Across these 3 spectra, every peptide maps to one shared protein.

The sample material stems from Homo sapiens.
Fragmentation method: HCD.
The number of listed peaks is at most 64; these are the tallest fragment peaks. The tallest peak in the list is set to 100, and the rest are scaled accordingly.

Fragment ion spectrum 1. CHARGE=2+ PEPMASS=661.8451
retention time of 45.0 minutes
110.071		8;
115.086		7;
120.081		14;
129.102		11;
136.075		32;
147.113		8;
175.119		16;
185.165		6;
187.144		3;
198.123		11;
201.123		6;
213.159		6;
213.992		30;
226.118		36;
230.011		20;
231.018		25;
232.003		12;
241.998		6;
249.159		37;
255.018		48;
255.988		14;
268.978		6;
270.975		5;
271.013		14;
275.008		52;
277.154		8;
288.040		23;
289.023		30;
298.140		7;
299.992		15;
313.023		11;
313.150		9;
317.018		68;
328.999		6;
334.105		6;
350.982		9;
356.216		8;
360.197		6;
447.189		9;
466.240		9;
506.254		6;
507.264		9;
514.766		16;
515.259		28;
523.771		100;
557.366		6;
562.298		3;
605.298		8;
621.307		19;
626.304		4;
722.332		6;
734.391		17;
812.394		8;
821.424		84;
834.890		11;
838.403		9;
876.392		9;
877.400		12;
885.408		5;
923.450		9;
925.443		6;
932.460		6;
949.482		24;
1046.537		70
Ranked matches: {"IYPQSLNFANR": "very strong"}
Fragment ions: imm(F) (120.081), imm(Y) (136.075), y1 (175.119), internal PQ-CO (198.123), internal SL (201.123), internal PQ (226.118), a2 (249.159), b2 (277.154), internal PQS (313.150), y3 (360.197), y8-H2O 2+ (466.240), y4 (507.264), y9-H2O 2+ (514.766), y9-NH3 2+ (515.259), y9 2+ (523.771), y10 2+ (605.298), y5 (621.307), y6 (734.391), y7 (821.424), y8-NH3 (932.460), y8 (949.482), y9 (1046.537)

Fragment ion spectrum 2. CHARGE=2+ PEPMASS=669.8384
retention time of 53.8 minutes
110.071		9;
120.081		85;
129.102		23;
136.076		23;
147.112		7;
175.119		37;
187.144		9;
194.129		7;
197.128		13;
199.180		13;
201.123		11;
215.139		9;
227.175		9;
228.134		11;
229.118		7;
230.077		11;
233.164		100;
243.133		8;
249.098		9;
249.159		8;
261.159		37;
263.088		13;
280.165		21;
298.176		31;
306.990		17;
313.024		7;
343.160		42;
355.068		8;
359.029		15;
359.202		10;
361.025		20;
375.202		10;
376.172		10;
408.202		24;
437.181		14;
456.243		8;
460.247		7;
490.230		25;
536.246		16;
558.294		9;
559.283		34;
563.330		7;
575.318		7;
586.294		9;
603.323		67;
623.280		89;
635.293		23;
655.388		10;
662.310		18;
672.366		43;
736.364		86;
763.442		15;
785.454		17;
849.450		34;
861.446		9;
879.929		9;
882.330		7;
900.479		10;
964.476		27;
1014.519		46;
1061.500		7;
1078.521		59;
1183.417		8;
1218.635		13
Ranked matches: {"FLNDLLSVM[Oxidation]DR": "very strong"}
Fragment ions: imm(F) (120.081), y1 (175.119), internal LL-CO (199.180), internal LS (201.123), internal LL (227.175), internal LN (228.134), internal DL (229.118), internal ND (230.077), a2 (233.164), b2 (261.159), internal LND (343.160), b3 (375.202), y3 (437.181), internal LNDL (456.243), b4 (490.230), y4 (536.246), y5-CH4SO (559.283), y5 (623.280), y6-CH4SO (672.366), y6 (736.364), y7-CH4SO (785.454), y7 (849.450), y8-CH4SO (900.479), y8 (964.476), y9-CH4SO (1014.519), y9-NH3 (1061.500), y9 (1078.521)

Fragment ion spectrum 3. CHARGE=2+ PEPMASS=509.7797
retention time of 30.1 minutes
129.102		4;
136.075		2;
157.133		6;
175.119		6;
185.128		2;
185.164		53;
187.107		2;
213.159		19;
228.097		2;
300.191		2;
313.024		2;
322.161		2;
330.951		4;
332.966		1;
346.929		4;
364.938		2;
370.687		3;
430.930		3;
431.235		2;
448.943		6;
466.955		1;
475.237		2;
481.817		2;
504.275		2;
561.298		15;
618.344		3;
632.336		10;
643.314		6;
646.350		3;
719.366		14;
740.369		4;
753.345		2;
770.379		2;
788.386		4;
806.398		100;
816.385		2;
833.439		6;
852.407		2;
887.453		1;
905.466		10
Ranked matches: {"IVSSAGSLER": "very strong"}
Fragment ions: y1 (175.119), a2 (185.164), internal VS (187.107), b2 (213.159), b3 (300.191), y4 (504.275), y5 (561.298), y6 (632.336), y7 (719.366), y8-H2O (788.386), y8 (806.398), y9-H2O (887.453), y9 (905.466)

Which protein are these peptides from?
Dedicator of cytokinesis protein 7 (DOCK7, Q96N67).